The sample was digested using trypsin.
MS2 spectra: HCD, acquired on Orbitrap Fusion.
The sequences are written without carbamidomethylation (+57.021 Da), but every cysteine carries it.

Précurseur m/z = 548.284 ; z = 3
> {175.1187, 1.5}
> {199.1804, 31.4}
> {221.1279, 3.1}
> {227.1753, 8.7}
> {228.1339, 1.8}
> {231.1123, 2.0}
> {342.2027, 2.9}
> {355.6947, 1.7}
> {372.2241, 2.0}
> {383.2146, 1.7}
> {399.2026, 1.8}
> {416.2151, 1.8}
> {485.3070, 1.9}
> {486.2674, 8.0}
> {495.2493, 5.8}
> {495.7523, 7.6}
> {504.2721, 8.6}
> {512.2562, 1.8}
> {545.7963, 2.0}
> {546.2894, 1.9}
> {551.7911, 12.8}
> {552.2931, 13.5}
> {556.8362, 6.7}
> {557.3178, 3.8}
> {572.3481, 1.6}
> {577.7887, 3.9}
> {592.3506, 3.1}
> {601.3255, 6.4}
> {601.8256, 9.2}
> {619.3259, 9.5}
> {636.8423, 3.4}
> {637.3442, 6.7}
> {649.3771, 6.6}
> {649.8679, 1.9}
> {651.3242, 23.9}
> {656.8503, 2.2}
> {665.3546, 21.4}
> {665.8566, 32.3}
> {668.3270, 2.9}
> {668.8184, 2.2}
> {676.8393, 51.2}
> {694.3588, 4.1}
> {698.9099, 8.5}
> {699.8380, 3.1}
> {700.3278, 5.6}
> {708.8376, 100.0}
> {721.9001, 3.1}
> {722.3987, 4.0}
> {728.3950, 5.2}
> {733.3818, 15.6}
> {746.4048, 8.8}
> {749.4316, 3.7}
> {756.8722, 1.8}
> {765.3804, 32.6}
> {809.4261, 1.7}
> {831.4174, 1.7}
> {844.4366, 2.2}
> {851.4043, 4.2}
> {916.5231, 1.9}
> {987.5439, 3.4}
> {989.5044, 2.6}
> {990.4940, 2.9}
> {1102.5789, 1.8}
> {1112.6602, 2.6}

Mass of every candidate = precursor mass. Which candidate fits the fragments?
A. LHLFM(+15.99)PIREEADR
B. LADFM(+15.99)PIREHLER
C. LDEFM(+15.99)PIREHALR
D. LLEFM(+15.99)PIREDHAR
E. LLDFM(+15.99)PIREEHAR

Answer: E, LLDFM(+15.99)PIREEHAR. Matched b and y ions: 2 for A, 2 for B, 2 for C, 5 for D and 11 for E.

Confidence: firm, 99%
Peak labels: 708.8376 (y11++); 676.8393 (y11-CH4SO++); 765.3804 (y12++); 199.1804 (a2); 651.3242 (y10++); 733.3818 (y12-CH4SO++); 619.3259 (y10-CH4SO++); 227.1753 (b2); 504.2721 (y8++); 700.3278 (y11-NH3++); 577.7887 (y9++); 699.8380 (y11-H2O++); 342.2027 (b3); 756.8722 (y12-NH3++); 512.2562 (y4); 399.2026 (y6++); 383.2146 (y3); 175.1187 (y1)
Apparently also in the isolation window: SKGVLSSSLGAVLSAHHAPGNAK, 4+, precursor 547.80. Ions: 372.2241 (b4); 485.3070 (b5); 486.2674 (y5); 694.3588 (y7); 746.4048 (b8); 831.4174 (y8); 987.5439 (b11); 1102.5789 (y11)